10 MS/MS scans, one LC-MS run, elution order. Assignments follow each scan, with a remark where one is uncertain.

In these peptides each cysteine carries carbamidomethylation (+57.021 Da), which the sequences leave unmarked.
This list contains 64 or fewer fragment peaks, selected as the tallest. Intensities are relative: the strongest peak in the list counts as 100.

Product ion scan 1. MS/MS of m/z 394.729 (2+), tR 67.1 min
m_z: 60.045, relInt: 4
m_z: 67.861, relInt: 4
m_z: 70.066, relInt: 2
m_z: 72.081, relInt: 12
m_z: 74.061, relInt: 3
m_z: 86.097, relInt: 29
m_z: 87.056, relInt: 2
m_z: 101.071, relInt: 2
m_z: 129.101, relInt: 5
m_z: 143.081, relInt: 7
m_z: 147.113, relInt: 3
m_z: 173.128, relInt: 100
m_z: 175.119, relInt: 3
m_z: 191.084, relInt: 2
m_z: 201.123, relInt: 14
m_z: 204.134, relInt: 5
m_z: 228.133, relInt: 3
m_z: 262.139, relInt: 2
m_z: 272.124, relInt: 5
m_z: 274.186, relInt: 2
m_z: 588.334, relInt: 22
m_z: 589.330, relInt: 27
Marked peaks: 147.113 = y1 +K, 204.134 = y2 +G, 588.334 = y6, 201.123 = b2 +TV, 129.101 = y1-H2O, 74.061 = a1, 173.128 = a2, 272.124 = VGD internal, 72.081 = imm(V), 86.097 = imm(L/I)
Top candidate: TVGDVLGK
Est. probability: 0.90
Calculated mass: 787.4440 Da
Protein match: DNA topoisomerase 4 subunit A (parC, Q88DB5)
Protein's organism: Pseudomonas putida
Precursor neutral mass: 787.443 Da
Order not shown by the fragments: T1-V2, G3-L6

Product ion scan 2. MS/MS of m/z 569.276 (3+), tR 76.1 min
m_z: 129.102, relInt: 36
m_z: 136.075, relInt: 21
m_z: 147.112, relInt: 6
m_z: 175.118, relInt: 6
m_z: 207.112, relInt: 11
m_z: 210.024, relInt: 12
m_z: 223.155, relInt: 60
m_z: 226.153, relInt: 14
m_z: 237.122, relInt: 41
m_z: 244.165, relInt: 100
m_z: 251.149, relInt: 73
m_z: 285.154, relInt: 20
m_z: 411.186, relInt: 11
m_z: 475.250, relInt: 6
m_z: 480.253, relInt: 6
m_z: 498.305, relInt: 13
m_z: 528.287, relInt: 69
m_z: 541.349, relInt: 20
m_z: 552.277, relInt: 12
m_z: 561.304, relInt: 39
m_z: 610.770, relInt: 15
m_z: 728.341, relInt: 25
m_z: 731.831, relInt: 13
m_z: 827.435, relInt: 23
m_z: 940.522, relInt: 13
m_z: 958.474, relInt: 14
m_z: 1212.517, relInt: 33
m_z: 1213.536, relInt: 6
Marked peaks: 147.112 = y1 +K, 244.165 = y2 +P, 728.341 = y11++, 251.149 = b2 +HL, 610.770 = b9++, 731.831 = b11++ +IE, 129.102 = y1-H2O, 226.153 = y2-H2O, 223.155 = a2, 136.075 = imm(Y)
Top candidate: HLYEYDRENIEPK
Est. probability: 0.90
Calculated mass: 1704.8107 Da
Protein match: Endonuclease GajA/Old nuclease/RecF-like AAA domain-containing protein (PP_5711, A0A140FWR4)
Protein's organism: Pseudomonas putida
Precursor neutral mass: 1704.806 Da
Order not shown by the fragments: H1-L2, Y3-N9, I10-E11

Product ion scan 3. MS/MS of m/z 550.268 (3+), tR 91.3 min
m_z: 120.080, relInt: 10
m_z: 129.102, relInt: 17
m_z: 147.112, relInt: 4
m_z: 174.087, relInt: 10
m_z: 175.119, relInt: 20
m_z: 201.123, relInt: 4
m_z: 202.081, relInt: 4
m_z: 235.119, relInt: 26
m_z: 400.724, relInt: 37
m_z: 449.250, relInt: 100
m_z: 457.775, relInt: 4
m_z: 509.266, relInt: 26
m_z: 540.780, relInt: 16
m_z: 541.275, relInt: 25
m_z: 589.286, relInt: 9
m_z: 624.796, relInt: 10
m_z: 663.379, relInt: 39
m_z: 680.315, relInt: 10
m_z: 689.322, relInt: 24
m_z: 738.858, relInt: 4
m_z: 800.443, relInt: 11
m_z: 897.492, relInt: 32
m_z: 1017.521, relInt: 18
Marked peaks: 175.119 = y1 +R, 1017.521 = y8, 509.266 = y8++, 589.286 = y9++ +C, 624.796 = y10++ +A, 689.322 = y11++ +E, 738.858 = y12++ +V, 680.315 = y11-H2O++, 120.080 = imm(F)
Top candidate: ATVEACPFHFKGER
Est. probability: 0.90
Calculated mass: 1647.7828 Da
Protein match: diguanylate cyclase (PP_0129, Q88RK0)
Protein's organism: Pseudomonas putida
Precursor neutral mass: 1647.782 Da
Order not shown by the fragments: A1-T2, P7-E13

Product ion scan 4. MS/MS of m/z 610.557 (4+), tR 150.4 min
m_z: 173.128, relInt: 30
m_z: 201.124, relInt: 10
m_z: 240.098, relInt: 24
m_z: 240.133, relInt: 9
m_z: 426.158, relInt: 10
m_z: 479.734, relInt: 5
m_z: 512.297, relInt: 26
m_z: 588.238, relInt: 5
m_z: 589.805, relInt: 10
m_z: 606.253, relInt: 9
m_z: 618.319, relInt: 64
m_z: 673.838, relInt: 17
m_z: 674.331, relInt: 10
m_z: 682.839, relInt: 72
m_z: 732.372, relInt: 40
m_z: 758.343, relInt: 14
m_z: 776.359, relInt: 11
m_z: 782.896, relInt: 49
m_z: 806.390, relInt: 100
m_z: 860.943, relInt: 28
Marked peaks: 806.390 = y6, 589.805 = y9++ +PFK, 618.319 = y10++ +G, 682.839 = y11++ +E, 732.372 = y12++ +V, 782.896 = y13++ +T, 860.943 = y15++ +GV, 606.253 = b5, 776.359 = b7 +IG, 673.838 = y11-H2O++, 674.331 = y11-NH3++, 240.098 = b2-NH3, 426.158 = b4-NH3, 588.238 = b5-H2O, 758.343 = b7-H2O, 173.128 = VT-CO internal, 201.124 = VT internal
Top candidate: QQADYIGVTVEGPFKPHAYRY
Est. probability: 0.90
Calculated mass: 2438.2019 Da
Protein match: Adenosylhomocysteinase (ahcY, A5WA09)
Protein's organism: Pseudomonas putida
Precursor neutral mass: 2438.199 Da
Order not shown by the fragments: Q1-Y5, P13-K15, P16-Y21

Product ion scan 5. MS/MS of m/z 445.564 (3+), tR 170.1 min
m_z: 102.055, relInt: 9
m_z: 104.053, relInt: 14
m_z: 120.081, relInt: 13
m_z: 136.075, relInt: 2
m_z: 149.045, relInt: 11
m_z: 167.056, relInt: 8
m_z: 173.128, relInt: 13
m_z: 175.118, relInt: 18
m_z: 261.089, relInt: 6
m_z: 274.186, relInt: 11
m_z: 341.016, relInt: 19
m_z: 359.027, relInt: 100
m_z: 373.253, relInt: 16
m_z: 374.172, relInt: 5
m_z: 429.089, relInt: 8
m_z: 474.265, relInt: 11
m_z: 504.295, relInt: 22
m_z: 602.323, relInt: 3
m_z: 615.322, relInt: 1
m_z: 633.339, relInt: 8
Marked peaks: 175.118 = y1 +R, 274.186 = y2 +V, 373.253 = y3 +V, 504.295 = y4 +M, 633.339 = y5 +E, 602.323 = y11++, 261.089 = b2 +ME, 374.172 = b3 +L, 615.322 = y5-H2O, 102.055 = imm(E), 104.053 = imm(M)
Top candidate: MELLSGAEMVVR
Est. probability: 0.99
Calculated mass: 1333.6734 Da
Protein match: Acetolactate synthase (ilvI, Q88DY8)
Protein's organism: Pseudomonas putida
Precursor neutral mass: 1333.670 Da
Order not shown by the fragments: L4-A7

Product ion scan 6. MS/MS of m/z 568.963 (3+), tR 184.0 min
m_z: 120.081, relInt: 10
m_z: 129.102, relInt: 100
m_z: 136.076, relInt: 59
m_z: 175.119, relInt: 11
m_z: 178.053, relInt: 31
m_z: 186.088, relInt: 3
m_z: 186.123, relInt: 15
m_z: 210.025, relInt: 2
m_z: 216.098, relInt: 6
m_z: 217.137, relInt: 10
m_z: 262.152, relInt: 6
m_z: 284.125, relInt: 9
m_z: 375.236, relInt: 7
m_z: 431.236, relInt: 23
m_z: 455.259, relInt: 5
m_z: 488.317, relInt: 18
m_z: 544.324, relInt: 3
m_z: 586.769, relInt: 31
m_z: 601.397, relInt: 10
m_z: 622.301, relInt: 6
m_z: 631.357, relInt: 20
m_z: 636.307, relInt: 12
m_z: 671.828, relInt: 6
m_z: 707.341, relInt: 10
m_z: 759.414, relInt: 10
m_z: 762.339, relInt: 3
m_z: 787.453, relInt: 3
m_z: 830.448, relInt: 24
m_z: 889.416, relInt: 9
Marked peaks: 175.119 = y1 +R, 431.236 = y4 +AQG, 544.324 = y5 +I, 631.357 = y6 +S, 759.414 = y7 +Q, 830.448 = y8 +A, 216.098 = b2 +SQ, 762.339 = b7
Top candidate: SQTISNMIAQSIAQGR
Est. probability: 0.99
Calculated mass: 1703.8625 Da
Protein match: DNA helicase-related protein (PP_3691, Q88GN0)
Protein's organism: Pseudomonas putida
Precursor neutral mass: 1703.867 Da
Order not shown by the fragments: S1-Q2, T3-M7, A13-G15

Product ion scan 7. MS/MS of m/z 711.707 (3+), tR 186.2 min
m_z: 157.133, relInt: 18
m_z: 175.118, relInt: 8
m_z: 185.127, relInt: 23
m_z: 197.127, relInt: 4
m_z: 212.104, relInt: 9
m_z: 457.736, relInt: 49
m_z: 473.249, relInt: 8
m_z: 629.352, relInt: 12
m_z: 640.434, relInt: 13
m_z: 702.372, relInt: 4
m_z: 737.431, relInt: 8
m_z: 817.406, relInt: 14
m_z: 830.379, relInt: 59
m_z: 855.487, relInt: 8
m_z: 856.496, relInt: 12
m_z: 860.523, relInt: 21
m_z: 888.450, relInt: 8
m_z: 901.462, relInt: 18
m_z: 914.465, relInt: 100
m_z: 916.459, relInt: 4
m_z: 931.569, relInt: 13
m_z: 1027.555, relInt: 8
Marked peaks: 175.118 = y1 +R, 629.352 = y5, 817.406 = y7 +GM, 914.465 = y8 +P, 457.736 = y8++, 1027.555 = y9 +L, 901.462 = y16++, 185.127 = b2 +AL, 157.133 = a2, 212.104 = PN internal
Top candidate: ALFPNPDHTLLPGMFVHAR
Est. probability: 0.65
Could also be: AIFPNPDHTLLPGMFVHAR - 0.20
The I/L forms fit the peaks equally well.
Precursor neutral mass: 2132.099 Da

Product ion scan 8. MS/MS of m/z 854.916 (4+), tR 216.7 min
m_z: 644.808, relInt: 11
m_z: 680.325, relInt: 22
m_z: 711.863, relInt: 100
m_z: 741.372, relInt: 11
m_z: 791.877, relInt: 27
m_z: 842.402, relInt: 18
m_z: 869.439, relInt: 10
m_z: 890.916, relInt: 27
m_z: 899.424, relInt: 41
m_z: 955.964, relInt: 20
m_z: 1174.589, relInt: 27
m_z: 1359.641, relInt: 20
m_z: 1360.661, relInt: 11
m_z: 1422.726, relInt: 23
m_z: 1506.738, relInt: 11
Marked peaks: 741.372 = y6, 869.439 = y7 +Q, 1422.726 = y13, 711.863 = y13++, 791.877 = y14++ +C, 842.402 = y15++ +T, 899.424 = y16++ +N, 955.964 = y17++ +L, 644.808 = b10++, 1359.641 = b11 +A, 680.325 = b11++, 890.916 = y16-NH3++
Top candidate: LFQWYHEGLNAFLNTCPTGNALQHQFGPR
Est. probability: 0.90
Calculated mass: 3415.6309 Da
Protein match: RNA polymerase-associated protein RapA (rapA, Q88NR0)
Protein's organism: Pseudomonas putida
Precursor neutral mass: 3415.635 Da
Order not shown by the fragments: L1-N10, P17-L22, H24-R29

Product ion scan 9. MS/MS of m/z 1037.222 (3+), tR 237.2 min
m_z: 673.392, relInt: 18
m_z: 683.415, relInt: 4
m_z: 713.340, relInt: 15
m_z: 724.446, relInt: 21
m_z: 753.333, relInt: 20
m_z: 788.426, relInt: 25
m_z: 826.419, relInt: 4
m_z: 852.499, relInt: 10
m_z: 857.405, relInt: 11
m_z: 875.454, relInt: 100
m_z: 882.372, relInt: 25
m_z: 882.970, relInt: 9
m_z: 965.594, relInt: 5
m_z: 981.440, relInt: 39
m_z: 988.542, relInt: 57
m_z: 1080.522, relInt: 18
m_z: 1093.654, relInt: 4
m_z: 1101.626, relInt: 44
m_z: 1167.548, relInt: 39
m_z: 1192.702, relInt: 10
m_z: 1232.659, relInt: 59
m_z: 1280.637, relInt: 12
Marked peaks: 673.392 = y6, 788.426 = y7 +D, 875.454 = y8 +S, 988.542 = y9 +I, 1101.626 = y10 +L, 1232.659 = y11 +M, 724.446 = b7, 852.499 = b9 +GA, 965.594 = b10 +I, 1093.654 = b11 +Q, 1192.702 = b12 +V, 882.970 = b17++
Top candidate: GRNGLLIGAIQVQEGEEIMLISDQGTLVR
Est. probability: 0.90
Calculated mass: 3108.6601 Da
Protein match: DNA gyrase subunit A (gyrA, Q88M08)
Protein's organism: Pseudomonas putida
Precursor neutral mass: 3108.644 Da
Order not shown by the fragments: G1-I7, G8-A9, Q13-E17, Q24-R29

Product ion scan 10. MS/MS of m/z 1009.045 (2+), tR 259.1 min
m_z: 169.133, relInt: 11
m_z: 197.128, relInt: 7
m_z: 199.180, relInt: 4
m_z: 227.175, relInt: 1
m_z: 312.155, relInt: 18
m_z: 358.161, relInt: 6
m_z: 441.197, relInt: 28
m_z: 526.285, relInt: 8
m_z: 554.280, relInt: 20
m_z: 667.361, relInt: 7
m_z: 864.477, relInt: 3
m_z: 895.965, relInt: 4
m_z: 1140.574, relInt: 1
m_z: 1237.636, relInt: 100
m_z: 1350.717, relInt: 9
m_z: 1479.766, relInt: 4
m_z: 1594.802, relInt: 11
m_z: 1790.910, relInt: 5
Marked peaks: 864.477 = y7, 1140.574 = y9 +FE, 1237.636 = y10 +P, 1350.717 = y11 +L, 1479.766 = y12 +E, 1594.802 = y13 +D, 1790.910 = y15 +PV, 895.965 = y15++, 227.175 = b2 +LL, 667.361 = b6, 199.180 = a2, 169.133 = PV-CO internal, 197.128 = PV internal, 312.155 = PVD internal, 358.161 = DEL internal, 441.197 = PVDE internal, 554.280 = PVDEL internal
Top candidate: LLPVDELPFEFLMNALR
Est. probability: 0.90
Calculated mass: 2016.0754 Da
Protein match: Heme chaperone HemW (yggW, Q88CS9)
Protein's organism: Pseudomonas putida
Precursor neutral mass: 2016.075 Da
Order not shown by the fragments: P3-V4, F9-E10, F11-R17

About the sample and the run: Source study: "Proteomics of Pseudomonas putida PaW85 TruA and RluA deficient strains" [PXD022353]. The sample analysed here came from Pseudomonas putida KT2440. Experimental condition: strain: PaW85 (KT2440 isogenic); material: whole cells; genotype: truA deletion; medium: M9 glucose + casamino acids; time: mid-log phase. The protease used was trypsin. Acquired on LTQ Orbitrap XL.